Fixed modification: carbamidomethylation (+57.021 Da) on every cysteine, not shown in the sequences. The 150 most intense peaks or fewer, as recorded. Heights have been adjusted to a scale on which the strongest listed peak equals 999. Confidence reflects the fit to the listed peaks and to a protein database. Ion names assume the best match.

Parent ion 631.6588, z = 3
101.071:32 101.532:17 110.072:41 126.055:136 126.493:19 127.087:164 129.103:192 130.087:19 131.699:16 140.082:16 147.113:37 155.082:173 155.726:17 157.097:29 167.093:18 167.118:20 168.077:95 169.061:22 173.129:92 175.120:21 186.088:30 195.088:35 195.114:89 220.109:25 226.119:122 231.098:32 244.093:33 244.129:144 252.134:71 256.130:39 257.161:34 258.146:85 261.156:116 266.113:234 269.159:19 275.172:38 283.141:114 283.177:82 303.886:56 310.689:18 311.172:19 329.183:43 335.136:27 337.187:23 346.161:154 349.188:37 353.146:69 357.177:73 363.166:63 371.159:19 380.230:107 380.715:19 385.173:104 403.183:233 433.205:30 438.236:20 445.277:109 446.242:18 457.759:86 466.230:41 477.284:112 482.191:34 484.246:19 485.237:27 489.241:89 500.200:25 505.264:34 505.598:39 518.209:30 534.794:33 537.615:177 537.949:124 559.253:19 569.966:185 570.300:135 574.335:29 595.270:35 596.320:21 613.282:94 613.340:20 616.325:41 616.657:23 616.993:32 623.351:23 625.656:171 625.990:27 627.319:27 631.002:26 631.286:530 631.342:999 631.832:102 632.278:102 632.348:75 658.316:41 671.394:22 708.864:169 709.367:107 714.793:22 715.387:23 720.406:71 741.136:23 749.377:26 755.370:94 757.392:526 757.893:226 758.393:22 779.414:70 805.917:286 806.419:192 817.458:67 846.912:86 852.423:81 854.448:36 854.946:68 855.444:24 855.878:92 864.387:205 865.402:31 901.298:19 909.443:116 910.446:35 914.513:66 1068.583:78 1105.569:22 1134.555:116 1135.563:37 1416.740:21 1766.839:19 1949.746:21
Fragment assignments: {"101.07": "a1", "129.10": "y1-H2O", "130.09": "y1-NH3", "147.11": "y1", "168.08": "b2-H2O", "169.06": "b2-NH3", "186.09": "b2", "244.13": "y2-NH3", "252.13": "internal-GPP", "261.16": "y2", "266.11": "b3-NH3", "283.14": "b3", "283.18": "internal-PGK", "349.19": "internal-GPPP", "363.17": "b4-NH3", "380.23": "internal-PPGK", "433.21": "y4", "446.24": "internal-PPPPG", "477.28": "internal-PPPGK", "537.62": "y16³⁺", "537.95": "y16³⁺ 13C", "569.97": "y17³⁺", "570.30": "y17³⁺ 13C", "574.34": "internal-PPPPGK", "625.66": "p-H2O³⁺", "625.99": "p-H2O³⁺ 13C", "658.32": "y6", "708.86": "y14²⁺", "709.37": "y14²⁺ 13C", "755.37": "y7", "757.39": "y15²⁺", "757.89": "y15²⁺ 13C", "758.39": "y15²⁺ 13C2", "805.92": "y16²⁺", "806.42": "y16²⁺ 13C", "852.42": "y8", "854.45": "y17²⁺", "854.95": "y17²⁺ 13C", "855.44": "y17²⁺ 13C2", "909.44": "y9", "910.45": "y9 13C", "1134.56": "y11", "1135.56": "y11 13C"}
Putative peptide: QGPPPPGKPQGPPPQGDNK
Estimated probability: 99%
PTMs: none
Formula: C83H129N25O26
Theoretical neutral mass: 1891.9541 Da
Backbone bonds with an ion: 12 of 18
Species: Homo sapiens

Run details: Sampled organism(s): Homo sapiens. Recorded for this sample: material: stimulated saliva; extract: LysC and trypsin digest; method: nano-LC C18 reversed phase, Q Exactive HF, top12 DDA HCD. The data were collected using HCD fragmentation.